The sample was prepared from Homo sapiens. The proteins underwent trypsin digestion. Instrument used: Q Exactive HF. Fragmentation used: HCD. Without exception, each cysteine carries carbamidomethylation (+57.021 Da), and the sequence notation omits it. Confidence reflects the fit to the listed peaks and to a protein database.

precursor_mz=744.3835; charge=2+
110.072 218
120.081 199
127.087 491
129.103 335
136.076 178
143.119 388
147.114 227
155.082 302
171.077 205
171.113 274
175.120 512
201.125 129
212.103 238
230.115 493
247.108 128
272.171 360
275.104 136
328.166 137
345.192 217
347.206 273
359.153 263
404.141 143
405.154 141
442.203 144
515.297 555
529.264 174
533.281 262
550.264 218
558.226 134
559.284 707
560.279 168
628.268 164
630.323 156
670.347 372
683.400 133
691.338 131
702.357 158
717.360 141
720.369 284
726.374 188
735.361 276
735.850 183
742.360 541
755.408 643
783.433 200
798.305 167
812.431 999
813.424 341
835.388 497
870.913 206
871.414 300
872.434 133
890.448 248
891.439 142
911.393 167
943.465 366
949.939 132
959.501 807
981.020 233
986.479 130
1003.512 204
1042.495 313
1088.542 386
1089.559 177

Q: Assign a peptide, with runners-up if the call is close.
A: AVTQEFGPVPDTAR (prob. 99%)

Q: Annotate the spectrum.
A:
y1	175.12
y3	347.21
y5	559.28
y7	755.41
y8	812.43
y9	959.50
y10	1088.54
b2	171.11
b5	529.26
a2	143.12
imm(F)	120.08

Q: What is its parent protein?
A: Aconitate hydratase, mitochondrial (ACO2, Q99798), residues 635 to 648.